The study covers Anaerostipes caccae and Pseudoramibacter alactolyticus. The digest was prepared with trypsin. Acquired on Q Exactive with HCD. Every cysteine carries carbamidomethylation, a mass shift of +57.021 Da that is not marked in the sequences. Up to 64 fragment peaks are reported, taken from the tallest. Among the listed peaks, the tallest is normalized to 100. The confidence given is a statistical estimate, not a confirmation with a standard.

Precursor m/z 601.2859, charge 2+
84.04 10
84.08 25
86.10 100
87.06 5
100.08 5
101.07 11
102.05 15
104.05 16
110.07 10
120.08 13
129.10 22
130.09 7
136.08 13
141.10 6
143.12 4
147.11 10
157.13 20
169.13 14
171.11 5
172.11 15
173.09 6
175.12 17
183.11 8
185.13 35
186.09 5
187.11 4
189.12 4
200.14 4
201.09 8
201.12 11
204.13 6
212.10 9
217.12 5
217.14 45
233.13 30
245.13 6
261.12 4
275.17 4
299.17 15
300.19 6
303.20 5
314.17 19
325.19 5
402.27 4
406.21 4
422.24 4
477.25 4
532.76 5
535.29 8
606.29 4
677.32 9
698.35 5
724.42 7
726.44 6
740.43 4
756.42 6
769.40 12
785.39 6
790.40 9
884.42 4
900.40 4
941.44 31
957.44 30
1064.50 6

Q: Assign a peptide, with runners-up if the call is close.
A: {"M[+15.9949]IGDAYNFVR": "99%"}

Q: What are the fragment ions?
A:
| m/z | ion |
|---|---|
| 86.10 | Imm-L/I |
| 87.06 | Imm-N |
| 104.05 | Imm-M |
| 120.08 | Imm-F |
| 136.08 | Imm-Y |
| 175.12 | y_1 |
| 233.13 | a_2 |
| 261.12 | b_2 |
| 535.29 | y_4 |
| 698.35 | y_5 |
| 769.40 | y_6 |
| 884.42 | y_7 |
| 941.44 | y_8 |

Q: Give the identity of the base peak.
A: The ion Imm-L/I accounts for m/z 86.10: the immonium ion of leucine or isoleucine.